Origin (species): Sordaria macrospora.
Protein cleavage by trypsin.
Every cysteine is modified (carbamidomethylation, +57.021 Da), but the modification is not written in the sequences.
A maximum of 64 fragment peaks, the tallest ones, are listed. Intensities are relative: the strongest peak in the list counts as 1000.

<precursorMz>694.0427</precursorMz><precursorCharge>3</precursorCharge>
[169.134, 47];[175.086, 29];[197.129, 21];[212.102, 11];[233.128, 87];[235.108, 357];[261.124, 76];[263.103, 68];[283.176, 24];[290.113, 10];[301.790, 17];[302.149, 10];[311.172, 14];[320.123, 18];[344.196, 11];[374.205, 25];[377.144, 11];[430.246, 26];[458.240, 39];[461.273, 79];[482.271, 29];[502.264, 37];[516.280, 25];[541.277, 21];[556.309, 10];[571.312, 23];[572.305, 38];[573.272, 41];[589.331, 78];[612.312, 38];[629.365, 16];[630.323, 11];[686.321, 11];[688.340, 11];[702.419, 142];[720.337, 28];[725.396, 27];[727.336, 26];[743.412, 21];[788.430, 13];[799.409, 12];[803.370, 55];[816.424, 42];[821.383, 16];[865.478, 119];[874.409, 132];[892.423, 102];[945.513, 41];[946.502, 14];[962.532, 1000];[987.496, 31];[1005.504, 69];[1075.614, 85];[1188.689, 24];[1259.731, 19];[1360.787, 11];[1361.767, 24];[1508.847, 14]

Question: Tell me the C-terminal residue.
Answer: Lysine [K].

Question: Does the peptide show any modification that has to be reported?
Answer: Negative.

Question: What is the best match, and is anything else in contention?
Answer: DFGGPVFTAILPYLQSNLK 99%

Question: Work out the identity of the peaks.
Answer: 962.532: y8, 235.108: a2, 702.419: y6, 874.409: b9-H2O, 865.478: y7, 892.423: b9, 233.128: int. PY-CO, 1075.614: y9, 461.273: y4, 589.331: y5, 261.124: int. PY, 1005.504: b10, 263.103: b2, 803.370: b8-H2O, 169.134: int. PV-CO, 945.513: y8-NH3, 573.272: b6, 572.305: y5-NH3, 502.264: int. PYLQ, 987.496: b10-H2O, 720.337: b7, 516.280: int. PVFTA, 374.205: int. LPY, 1188.689: y10, 571.312: y5-H2O, 197.129: int. PV, 1259.731: y11, 320.123: b3, 821.383: b8, 629.365: int. PVFTAI, 311.172: int. GGPV, 344.196: int. PVF, 1360.787: y12, 212.102: int. GGP, 377.144: b4

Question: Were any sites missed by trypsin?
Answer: No site was missed.

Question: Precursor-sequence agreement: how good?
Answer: The expected m/z is 694.0420, making the error +1.1 ppm.

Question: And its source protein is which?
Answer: Importin N-terminal domain-containing protein (SMACR_02551, A0A8S8ZGY0), residues 424 to 442.